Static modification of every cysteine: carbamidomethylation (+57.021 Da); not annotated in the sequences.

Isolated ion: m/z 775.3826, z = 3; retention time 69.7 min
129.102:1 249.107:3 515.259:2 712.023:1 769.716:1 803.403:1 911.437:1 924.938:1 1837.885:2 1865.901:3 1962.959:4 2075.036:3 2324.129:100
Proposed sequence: REEVRFPDRQYEPYPITE
Probability: 90%
PTMs: none | Molecular formula: C104H154N28O33 | Theoretical neutral mass: 2323.1233 Da | Error: +1.1 ppm | Explained intensity: 93% | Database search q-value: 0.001 | From protein: Secretogranin-1 (Chgb, P16014) | Residues: 494-511 | Order not fixed by the main ion series: R1-D8, R9-E12, P13-Y14, T17-E18
Peak identities: 249.107 [y2+ +TE], 515.259 [b8++], 803.403 [b12++], 1865.901 [b14+ +PY], 1962.959 [b15+ +P], 924.938 [b14-NH3++], 769.716 [prec-NH3+++], 2324.129 [prec+]

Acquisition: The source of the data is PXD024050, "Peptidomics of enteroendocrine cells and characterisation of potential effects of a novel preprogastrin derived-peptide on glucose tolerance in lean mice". The analysed material came from Mus musculus. Protease digestion: not performed. Spectra were acquired on Q Exactive.